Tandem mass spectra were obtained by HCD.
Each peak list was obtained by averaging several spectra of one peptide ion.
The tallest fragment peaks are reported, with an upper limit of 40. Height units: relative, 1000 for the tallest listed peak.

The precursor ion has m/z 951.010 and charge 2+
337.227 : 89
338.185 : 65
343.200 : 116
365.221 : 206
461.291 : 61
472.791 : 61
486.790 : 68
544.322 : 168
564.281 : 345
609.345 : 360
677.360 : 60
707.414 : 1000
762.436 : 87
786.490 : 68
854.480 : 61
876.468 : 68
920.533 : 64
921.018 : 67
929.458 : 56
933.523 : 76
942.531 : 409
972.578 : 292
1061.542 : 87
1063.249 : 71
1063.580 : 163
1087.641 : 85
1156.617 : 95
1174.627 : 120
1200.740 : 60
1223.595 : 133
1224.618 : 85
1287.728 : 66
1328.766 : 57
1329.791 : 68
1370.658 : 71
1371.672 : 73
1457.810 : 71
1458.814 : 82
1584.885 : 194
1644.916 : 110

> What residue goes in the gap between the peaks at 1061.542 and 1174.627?
They sit 113.085 apart, and that matches leucine or isoleucine (L/I) (residue mass 113.084).

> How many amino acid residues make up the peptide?
A total of 17 residues.

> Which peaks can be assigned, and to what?
338.185 [y2+ +YR]; 564.281 [y4+ +PE]; 677.360 [y5+ +I]; 876.468 [y7+ +AQ]; 1061.542 [y9+ +NA]; 1174.627 [y10+ +L]; 1287.728 [y11+ +I]; 1584.885 [y14+ +PSL]; 1156.617 [y10-H2O+]

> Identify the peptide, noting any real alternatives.
TTNPSLILNAAQIPEYR, probability 0.99

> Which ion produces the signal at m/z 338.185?
At m/z 338.185: y2+, corresponding to the last 2 residues (YR), charge 1+.